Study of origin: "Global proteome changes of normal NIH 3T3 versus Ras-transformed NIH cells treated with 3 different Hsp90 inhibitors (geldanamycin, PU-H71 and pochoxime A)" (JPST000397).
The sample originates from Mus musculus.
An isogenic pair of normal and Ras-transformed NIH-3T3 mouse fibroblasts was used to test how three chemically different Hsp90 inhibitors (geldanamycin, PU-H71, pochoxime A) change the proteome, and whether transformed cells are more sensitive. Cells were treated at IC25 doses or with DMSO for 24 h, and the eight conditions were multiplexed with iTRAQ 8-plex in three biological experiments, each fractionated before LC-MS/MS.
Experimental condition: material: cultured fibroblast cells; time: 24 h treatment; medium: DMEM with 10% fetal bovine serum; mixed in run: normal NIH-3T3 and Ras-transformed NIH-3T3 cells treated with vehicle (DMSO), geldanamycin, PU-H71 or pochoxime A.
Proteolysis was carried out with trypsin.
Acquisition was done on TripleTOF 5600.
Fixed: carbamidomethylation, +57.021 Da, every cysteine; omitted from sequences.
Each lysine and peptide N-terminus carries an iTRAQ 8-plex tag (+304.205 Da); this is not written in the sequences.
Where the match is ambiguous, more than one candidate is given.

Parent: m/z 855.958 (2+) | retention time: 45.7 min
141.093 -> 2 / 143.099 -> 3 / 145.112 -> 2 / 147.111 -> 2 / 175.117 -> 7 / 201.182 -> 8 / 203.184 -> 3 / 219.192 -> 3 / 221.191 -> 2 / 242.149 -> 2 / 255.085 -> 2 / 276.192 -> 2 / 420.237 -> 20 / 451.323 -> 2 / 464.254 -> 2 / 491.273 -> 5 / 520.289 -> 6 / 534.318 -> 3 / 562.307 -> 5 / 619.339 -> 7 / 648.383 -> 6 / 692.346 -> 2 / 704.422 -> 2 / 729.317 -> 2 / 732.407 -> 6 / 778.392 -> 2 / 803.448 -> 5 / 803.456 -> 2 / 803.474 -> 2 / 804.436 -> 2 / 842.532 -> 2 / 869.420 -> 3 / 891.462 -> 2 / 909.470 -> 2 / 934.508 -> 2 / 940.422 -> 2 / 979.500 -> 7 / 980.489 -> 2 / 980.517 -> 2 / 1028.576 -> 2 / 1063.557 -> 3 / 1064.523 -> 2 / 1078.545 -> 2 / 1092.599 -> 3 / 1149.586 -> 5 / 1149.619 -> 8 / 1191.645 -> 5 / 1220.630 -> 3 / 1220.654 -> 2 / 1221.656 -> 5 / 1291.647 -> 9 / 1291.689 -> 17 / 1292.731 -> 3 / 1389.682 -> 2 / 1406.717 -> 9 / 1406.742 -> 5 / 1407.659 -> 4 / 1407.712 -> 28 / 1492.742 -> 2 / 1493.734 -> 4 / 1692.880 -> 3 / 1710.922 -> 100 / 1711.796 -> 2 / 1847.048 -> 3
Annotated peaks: y1 (175.117), internal AGI (242.149), b1 (420.237), y4 (464.254), b2 (491.273), a3 (534.318), b3 (562.307), b4 (619.339), y6 (648.383), a5 (704.422), b5 (732.407), b6 (803.456), b7 (934.508), y9 (979.500), b8 (1063.557), y10 (1092.599), y11 (1149.619), y12 (1220.654), y13 (1291.689), p (1710.922)
Peptide candidates: {"DAAGIAMEAIAFAR": "99%"}
Calculated mass: 1709.9077 Da
Intensity explained: 56%
Bond coverage: 10 of 13
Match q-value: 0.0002
Organism: Mus musculus
Observed mass: 1709.901 Da
Residues whose order the peaks leave open: A9-I10, A11-A13